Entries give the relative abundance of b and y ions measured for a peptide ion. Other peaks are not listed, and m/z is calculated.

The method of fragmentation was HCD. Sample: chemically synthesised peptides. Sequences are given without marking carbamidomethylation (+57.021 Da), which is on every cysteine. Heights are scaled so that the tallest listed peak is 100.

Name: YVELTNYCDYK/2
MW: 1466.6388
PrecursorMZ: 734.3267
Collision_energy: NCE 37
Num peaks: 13
147.113 20 y1
263.139 100 b2
310.176 71 y2
392.182 34 b3
425.203 30 y3
505.266 2 b4
585.234 68 y4
748.297 46 y5
862.340 32 y6
963.388 47 y7
1076.472 22 y8
1205.514 25 y9
1304.583 3 y10

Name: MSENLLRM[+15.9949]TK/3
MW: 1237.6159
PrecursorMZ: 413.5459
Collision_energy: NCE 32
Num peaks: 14
147.113 37 y1
219.080 8 b2
248.160 10 y2
276.152 3 y4^2+
332.694 3 y5^2+
389.236 11 y6^2+
446.258 34 y7^2+
510.779 26 y8^2+
551.297 17 y4
554.295 100 y9^2+
664.381 32 y5
777.465 15 y6
891.508 21 y7
1020.551 2 y8

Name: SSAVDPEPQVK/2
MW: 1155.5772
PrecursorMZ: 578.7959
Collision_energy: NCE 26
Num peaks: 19
147.113 5 y1
175.071 8 b2
246.108 32 b3
246.181 2 y2
345.177 22 b4
349.198 10 y6^2+
406.711 6 y7^2+
456.245 1 y8^2+
460.204 22 b5
471.293 18 y4
491.764 4 y9^2+
535.280 1 y10^2+
600.335 2 y5
686.299 3 b7
697.388 100 y6
812.415 81 y7
911.483 27 y8
982.520 10 y9
1010.479 3 b10

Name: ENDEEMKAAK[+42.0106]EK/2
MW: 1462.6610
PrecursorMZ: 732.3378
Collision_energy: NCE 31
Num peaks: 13
147.113 16 y1
276.155 33 y2
446.261 64 y3
517.298 68 y4
553.282 31 y9^2+
588.335 100 y5
610.795 53 y10^2+
667.816 23 y11^2+
716.430 88 y6
847.471 98 y7
976.513 67 y8
1105.556 49 y9
1220.583 23 y10

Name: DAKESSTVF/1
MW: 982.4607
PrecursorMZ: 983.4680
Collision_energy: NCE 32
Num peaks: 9
187.071 14 b2
265.155 5 y2
315.166 34 b3
444.209 100 b4
531.241 55 b5
618.273 16 b6
719.321 20 b7
797.404 19 y7
818.389 27 b8

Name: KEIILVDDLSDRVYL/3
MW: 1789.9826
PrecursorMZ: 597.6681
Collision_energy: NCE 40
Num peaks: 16
132.102 25 y1
258.145 18 b2
295.165 17 y2
371.229 35 b3
484.313 46 b4
550.335 21 y4
597.397 52 b5
665.362 20 y5
696.465 12 b6
699.385 8 b12^2+
752.394 100 y6
811.492 6 b7
865.478 18 y7
926.519 17 b8
980.505 11 y8
1095.532 14 y9

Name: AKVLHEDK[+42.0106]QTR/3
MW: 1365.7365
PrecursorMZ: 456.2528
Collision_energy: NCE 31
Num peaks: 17
175.119 5 y1
200.139 10 b2
275.179 3 b5^2+
276.167 7 y2
299.208 4 b3
339.700 1 b6^2+
404.225 9 y3
478.233 100 y7^2+
534.775 31 y8^2+
549.351 3 b5
574.331 17 y4
584.309 53 y9^2+
648.357 14 y10^2+
689.358 23 y5
818.400 39 y6
955.459 16 y7
1068.543 3 y8

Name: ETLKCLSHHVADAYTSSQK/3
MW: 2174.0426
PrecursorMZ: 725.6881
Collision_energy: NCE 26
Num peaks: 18
147.113 14 y1
553.774 71 b9^2+
603.308 86 b10^2+
603.791 100 y11^2+
638.827 29 b11^2+
696.340 29 b12^2+
713.346 14 y6
731.859 14 b13^2+
784.384 14 y7
813.391 14 b14^2+
852.394 43 y15^2+
899.411 29 y8
916.441 29 y16^2+
969.482 29 b8
970.448 100 y9
972.983 14 y17^2+
1014.976 14 b18^2+
1069.516 43 y10

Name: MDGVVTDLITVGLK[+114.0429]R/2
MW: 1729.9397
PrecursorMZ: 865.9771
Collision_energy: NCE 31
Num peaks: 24
175.119 12 y1
247.075 16 b2
304.096 52 b3
403.165 54 b4
417.257 9 y2
502.233 15 b5
530.341 7 y3
587.362 71 y4
603.281 3 b6
664.898 4 y11^2+
686.431 25 y5
718.308 11 b7
742.943 2 y13^2+
787.478 98 y6
800.457 2 y14^2+
831.392 12 b8
900.562 67 y7
944.476 6 b9
1013.647 34 y8
1045.523 1 b10
1128.674 41 y9
1229.721 100 y10
1328.790 56 y11
1484.880 2 y13